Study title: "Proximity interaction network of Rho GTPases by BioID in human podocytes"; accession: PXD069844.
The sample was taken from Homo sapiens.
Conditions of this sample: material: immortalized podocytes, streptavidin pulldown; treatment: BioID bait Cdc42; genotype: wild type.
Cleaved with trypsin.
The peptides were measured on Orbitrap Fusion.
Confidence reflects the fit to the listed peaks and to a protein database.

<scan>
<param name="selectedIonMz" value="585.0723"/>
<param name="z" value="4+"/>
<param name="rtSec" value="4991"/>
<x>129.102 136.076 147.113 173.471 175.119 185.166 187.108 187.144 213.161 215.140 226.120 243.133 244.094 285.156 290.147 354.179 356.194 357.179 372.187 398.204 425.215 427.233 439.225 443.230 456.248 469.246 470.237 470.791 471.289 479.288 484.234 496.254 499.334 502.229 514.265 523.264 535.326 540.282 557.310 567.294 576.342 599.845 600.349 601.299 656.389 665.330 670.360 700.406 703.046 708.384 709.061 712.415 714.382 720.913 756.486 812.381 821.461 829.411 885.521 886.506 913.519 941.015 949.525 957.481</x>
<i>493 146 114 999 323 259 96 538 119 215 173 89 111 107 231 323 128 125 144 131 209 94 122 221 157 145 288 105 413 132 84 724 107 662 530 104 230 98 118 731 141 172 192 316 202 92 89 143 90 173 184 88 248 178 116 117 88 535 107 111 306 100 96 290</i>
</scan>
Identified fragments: a2 at 187.14, y1 at 175.12, y9^2 at 535.33, b2 at 215.14, y11^2 at 656.39, y10^2 isotope at 600.35, y12^2 at 720.91, y18^3 at 708.38, y10^2 at 599.85, y6 at 756.49, y7 at 885.52, y4 at 499.33, y16-17^2 at 941.02, y16^2 at 949.53
Interpretation: TLPQQESLEIELAEEKPVKR, confident, 99%
Formula: C102H173N27O35 | Precursor mass error: +0.6 ppm | Explained intensity: 19% | Source protein: F-actin-uncapping protein LRRC16A (CARMIL1, Q5VZK9) | Protein positions: 874-893 | Protein's organism: Homo sapiens | Observed mass: 2336.260 Da
Looks chimeric with: VLQDLVPDDR [z=2] - b2 at 213.16, y2 at 290.15, b4 at 456.25, y4 at 502.23, y5 at 601.30, y6 at 714.38, y7 at 829.41